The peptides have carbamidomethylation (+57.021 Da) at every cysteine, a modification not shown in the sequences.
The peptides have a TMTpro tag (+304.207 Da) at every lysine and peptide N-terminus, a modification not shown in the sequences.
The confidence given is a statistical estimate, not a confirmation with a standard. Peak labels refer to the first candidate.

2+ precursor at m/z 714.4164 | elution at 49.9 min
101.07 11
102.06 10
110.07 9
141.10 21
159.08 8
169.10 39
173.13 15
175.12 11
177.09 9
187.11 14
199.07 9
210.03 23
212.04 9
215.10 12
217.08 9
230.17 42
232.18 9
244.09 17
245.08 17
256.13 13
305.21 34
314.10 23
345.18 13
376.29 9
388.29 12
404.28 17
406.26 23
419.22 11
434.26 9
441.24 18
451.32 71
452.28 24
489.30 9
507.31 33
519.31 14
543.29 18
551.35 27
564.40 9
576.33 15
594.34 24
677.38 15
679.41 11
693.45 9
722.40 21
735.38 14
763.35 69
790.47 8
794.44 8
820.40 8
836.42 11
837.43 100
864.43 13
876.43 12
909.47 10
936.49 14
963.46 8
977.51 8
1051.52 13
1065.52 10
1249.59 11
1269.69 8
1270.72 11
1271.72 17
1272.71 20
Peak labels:
  451.32 y1 +K
  564.40 y2 +L
  693.45 y3 +E
  404.28 b1 +V
  519.31 b2 +D
  735.38 b4 +TD
  864.43 b5 +E
  977.51 b6 +L
  790.47 y4-H2O
  376.29 a1
  102.06 immonium E
  305.21 whole tag
Leading candidate: VDTDELK
Estimated confidence: high, 90%
Modified residues: only the fixed ones | Formula: C50[13C]14H108N10[15N]4O21 | Calculated monoisotopic mass: 1426.8165 Da | Precursor mass error: +1.3 ppm | Share of listed intensity explained: 19% | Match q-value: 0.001 | Precursor neutral mass: 1426.818 Da | Order not shown by the fragments: T3-D4

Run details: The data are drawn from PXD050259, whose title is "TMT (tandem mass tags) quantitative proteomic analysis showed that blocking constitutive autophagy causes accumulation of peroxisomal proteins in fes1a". Biological source: Arabidopsis thaliana. Experimental condition: material: seedlings; medium: MS solid medium. Peptides were produced with trypsin as the protease. Mass spectrometer Q Exactive HF, fragmentation HCD.